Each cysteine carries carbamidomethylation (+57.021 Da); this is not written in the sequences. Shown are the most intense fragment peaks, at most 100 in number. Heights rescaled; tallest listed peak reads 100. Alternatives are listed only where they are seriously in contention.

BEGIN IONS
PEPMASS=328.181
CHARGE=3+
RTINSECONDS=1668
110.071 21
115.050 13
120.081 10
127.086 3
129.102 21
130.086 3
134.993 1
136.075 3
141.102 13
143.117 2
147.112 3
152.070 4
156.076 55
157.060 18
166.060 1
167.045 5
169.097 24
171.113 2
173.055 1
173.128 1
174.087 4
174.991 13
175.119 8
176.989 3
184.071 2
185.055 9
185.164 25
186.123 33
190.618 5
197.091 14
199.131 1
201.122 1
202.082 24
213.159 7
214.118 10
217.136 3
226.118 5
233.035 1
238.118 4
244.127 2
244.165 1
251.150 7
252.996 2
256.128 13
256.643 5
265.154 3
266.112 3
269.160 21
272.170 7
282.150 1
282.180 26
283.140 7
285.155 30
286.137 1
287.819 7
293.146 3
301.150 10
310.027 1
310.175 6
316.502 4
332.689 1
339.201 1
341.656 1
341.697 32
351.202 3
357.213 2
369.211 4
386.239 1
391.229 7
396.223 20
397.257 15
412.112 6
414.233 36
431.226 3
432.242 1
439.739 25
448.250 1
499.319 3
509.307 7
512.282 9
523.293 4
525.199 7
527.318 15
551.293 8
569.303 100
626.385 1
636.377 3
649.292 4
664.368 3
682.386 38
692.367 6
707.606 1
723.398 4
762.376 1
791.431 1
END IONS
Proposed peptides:
* SNVLGDKLH (0.99)
Modifications: none
Elemental formula: C42H71N13O14
Share of listed intensity explained: 64%
Protein: Myeloid leukemia factor 1 (MLF1, P58340)
Residues: 249-257
Species: Homo sapiens
Precursor neutral mass: 981.521 Da
Ions assigned:
mz,ion
156.076,y1
269.160,y2
397.257,y3
199.131,y3^2
512.282,y4
256.643,y4^2
569.303,y5
285.155,y5^2
682.386,y6
341.697,y6^2
391.229,y7^2
448.250,y8^2
202.082,b2
301.150,b3
414.233,b4
251.150,y2-H2O
190.618,y3-NH3^2
551.293,y5-H2O
332.689,y6-H2O^2
439.739,y8-NH3^2
184.071,b2-H2O
185.055,b2-NH3
283.140,b3-H2O
396.223,b4-H2O
174.087,a2
386.239,a4
143.117,internal LG-CO
171.113,internal LG
173.055,internal GD
185.164,internal VL-CO
186.123,internal NV-CO
213.159,internal VL
214.118,internal NV
244.127,internal DK
286.137,internal LGD
357.213,internal DKL
110.071,Imm-H

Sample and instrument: The sample derives from Homo sapiens. MS2 fragmentation method: HCD.